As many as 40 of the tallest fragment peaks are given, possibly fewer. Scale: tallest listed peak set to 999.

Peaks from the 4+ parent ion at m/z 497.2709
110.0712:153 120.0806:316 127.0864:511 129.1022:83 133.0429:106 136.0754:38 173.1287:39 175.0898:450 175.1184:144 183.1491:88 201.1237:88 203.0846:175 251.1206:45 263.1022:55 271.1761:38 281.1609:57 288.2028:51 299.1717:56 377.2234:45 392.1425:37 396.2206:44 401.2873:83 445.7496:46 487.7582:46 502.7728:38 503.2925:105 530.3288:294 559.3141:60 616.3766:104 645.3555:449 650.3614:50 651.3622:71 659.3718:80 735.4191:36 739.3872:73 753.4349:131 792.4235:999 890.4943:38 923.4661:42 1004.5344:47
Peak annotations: 175.1184 -> y1, 503.2925 -> y5, 616.3766 -> y6, 753.4349 -> y7, 377.2234 -> y7^2, 890.4943 -> y8, 445.7496 -> y8^2, 1004.5344 -> y9, 502.7728 -> y9^2, 559.3141 -> y10^2, 659.3718 -> y12^2, 739.3872 -> y13^2, 299.1717 -> b3, 396.2206 -> b4, 735.4191 -> y7-H2O, 650.3614 -> y12-H2O^2, 281.1609 -> b3-H2O, 271.1761 -> a3, 110.0712 -> Imm-H, 133.0429 -> Imm-C(cam)
Peptide candidates: {"QGIPLC(cam)SLINHHLSGLAR": 0.98}
Mods: carbamidomethylation on C6
Calculated mass: 1985.0629 Da
Mass error: -4.2 ppm
Explained intensity: 27%
Bond coverage: 11 of 17
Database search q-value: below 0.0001
Organism: Mus musculus
Likely co-fragmented peptide: AMFDEILR/2 at m/z 497.75, with 203.0846 -> b2, 288.2028 -> y2, 401.2873 -> y3, 530.3288 -> y4, 645.3555 -> y5, 792.4235 -> y6, 923.4661 -> y7

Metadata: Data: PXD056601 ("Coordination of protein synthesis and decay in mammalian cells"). Sample from Mus musculus. Peptides were generated by digestion with trypsin. The instrument was Orbitrap Exploris 480, and the fragmentation method was HCD.